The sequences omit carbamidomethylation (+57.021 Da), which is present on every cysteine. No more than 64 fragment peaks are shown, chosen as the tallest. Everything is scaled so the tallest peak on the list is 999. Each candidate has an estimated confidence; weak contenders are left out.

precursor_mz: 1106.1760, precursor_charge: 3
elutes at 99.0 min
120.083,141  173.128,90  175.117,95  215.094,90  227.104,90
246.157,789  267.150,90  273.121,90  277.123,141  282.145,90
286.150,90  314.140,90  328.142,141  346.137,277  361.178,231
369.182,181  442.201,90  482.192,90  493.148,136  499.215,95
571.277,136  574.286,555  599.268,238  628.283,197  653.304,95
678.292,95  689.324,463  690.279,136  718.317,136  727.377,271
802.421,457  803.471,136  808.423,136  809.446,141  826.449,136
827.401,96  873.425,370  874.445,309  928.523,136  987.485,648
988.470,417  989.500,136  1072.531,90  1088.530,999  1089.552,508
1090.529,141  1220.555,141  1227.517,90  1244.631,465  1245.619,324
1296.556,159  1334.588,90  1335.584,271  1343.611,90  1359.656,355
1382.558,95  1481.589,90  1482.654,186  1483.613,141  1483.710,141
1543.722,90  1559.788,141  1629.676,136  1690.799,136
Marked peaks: 175.117 -> y1; 246.157 -> y2; 361.178 -> y3; 574.286 -> y5; 689.324 -> y6; 802.421 -> y7; 987.485 -> y9; 1088.530 -> y10; 1244.631 -> y12; 1359.656 -> y13; 1559.788 -> y15; 369.182 -> b4; 599.268 -> b6; 989.500 -> b9; 1334.588 -> b12; 808.423 -> b8-H2O; 571.277 -> a6; 120.083 -> immonium F
Match: VGPDTEKVYDDDFFESLDGVTNALDNVDAR - 99%
Chemical formula: C143H214N36O55 | Calculated monoisotopic mass: 3315.5055 Da | Matched intensity: 47% | Bonds covered: 15 of 29 | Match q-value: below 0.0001 | Neutral mass: 3315.506 Da

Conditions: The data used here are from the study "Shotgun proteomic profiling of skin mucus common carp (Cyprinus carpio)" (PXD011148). Sample origin: Cyprinus carpio. Experimental condition: material: skin mucus; treatment: Ichthyophthirius multifiliis exposure by cohabitation; time: 1 day post-exposure; group: exposed 1 day. Proteins were subjected to digestion with trypsin. Data acquired on TripleTOF 5600.